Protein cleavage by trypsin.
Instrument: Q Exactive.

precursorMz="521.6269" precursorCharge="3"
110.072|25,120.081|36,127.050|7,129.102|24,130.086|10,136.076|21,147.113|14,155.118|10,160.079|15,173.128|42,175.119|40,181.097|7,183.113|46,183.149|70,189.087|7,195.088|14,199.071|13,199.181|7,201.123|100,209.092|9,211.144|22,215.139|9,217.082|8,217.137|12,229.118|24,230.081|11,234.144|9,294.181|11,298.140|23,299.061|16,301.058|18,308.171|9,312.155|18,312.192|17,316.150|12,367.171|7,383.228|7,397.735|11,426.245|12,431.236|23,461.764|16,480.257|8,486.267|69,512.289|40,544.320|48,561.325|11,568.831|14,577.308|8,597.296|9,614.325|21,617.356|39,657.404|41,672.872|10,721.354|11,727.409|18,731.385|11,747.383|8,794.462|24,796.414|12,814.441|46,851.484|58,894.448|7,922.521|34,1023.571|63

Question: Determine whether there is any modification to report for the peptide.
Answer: No, nothing to report.

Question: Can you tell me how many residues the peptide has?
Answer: 15 amino acid residues.

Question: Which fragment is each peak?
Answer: y1 = 175.12; y4 = 431.24; y5 = 544.32; y6 = 657.40; y7 = 794.46; y7++ = 397.74; y8 = 851.48; y8++ = 426.25; y9 = 922.52; y9++ = 461.76; y10 = 1023.57; y10++ = 512.29; y11++ = 568.83; y12++ = 617.36; b2 = 201.12; y13-H2O++ = 672.87; b2-H2O = 183.11; b3-H2O = 312.16; a2 = 173.13; int PI-CO = 183.15; int SE-CO = 189.09; int GH = 195.09; int SE-H2O = 199.07; int PI = 211.14; int IT = 215.14; int SE = 217.08; int PIT-H2O = 294.18; int GHL = 308.17; int PIT = 312.19; int TAGH = 367.17; int PITA = 383.23; int PITAGH = 577.31; immonium H = 110.07

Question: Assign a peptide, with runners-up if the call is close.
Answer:
- LSEPITAGHLINAAR 0.99

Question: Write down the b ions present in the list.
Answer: b2.